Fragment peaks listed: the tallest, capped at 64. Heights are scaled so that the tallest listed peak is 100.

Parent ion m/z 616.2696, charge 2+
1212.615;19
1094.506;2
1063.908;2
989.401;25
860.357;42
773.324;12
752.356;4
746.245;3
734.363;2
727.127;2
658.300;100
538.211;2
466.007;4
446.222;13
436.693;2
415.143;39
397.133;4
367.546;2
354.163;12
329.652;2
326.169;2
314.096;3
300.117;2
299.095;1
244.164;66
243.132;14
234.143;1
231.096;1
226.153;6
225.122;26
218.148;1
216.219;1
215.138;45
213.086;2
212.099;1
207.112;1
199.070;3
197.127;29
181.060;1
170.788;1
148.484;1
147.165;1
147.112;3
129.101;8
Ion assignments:
147.112 → y(1) +K
244.164 → y(2) +P
446.222 → y(4) +SD
658.300 → y(6) +PD
329.652 → y(6)++
773.324 → y(7) +D
860.357 → y(8) +S
989.401 → y(9) +E
243.132 → b(2) +EL
129.101 → y(1)-H2O
226.153 → y(2)-H2O
225.122 → b(2)-H2O
354.163 → b(3)-H2O
215.138 → a(2)
213.086 → int. DP
300.117 → int. SDP
415.143 → int. SDPD
Interpretation: ELESDPDSDPK
Estimated confidence: 0.99
PTMs: none | Molecular formula: C50H78N12O24 | Calculated monoisotopic mass: 1230.5252 Da | Precursor mass error: -0.4 ppm | Matched intensity: 81% | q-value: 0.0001 | Stretches of unproven order: E1-L2, P6-D7, S8-D9

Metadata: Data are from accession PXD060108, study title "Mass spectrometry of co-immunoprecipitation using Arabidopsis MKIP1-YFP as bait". The sample was taken from Arabidopsis thaliana. Sample conditions: strain: Col-0; extract: anti-YFP co-immunoprecipitate. Digestion: trypsin. Note that the instrument was Q Exactive. Fragment m/z values are singly charged equivalents where a charge could be assigned, and as recorded otherwise.